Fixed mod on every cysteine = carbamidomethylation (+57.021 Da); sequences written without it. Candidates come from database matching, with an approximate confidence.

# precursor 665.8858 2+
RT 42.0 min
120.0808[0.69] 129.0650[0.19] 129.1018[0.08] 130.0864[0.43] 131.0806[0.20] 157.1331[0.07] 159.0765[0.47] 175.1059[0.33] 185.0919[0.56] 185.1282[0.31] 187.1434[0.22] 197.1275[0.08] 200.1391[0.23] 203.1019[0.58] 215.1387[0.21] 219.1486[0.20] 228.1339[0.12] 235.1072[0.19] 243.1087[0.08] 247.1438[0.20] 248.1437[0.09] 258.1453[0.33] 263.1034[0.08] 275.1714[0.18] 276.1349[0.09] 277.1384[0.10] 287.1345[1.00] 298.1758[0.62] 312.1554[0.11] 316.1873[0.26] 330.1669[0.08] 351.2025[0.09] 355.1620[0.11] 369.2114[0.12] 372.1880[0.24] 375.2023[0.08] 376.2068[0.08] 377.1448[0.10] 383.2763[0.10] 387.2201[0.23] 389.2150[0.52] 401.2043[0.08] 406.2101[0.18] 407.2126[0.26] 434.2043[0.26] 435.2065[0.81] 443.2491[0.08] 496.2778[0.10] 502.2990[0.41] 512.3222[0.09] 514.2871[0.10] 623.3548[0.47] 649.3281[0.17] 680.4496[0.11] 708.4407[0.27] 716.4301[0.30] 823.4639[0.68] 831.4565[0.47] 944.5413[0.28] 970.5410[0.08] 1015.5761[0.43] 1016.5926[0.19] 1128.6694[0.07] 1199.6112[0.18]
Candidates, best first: {"TTIAIDTILNQK": 0.99}
PTMs: none
Elemental formula: C58H103N15O20
Mass error: +5.0 ppm
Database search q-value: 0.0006
Measured neutral mass: 1329.757 Da
Residues whose order the peaks leave open: T7-I8, Q11-K12
Explained peaks: y1-H2O 129.1018; y1-NH3 130.0864; a2 175.1059; b2-H2O 185.0919; b2 203.1019; y2-NH3 258.1453; y2 275.1714; b3-H2O 298.1758; internal IDT-H2O 312.1554; b3 316.1873; internal IDT 330.1669; b4-H2O 369.2114; y3-NH3 372.1880; b4 387.2201; y3 389.2150; internal AIDT 401.2043; internal IDTI 443.2491; y4 502.2990; y6 716.4301; y7 831.4565; y8 944.5413; y9 1015.5761; y10 1128.6694

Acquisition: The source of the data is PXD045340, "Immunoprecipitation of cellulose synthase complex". In terms of species, the sample is from Arabidopsis thaliana. Protease used: trypsin. MS instrument: Q Exactive | fragmentation: HCD.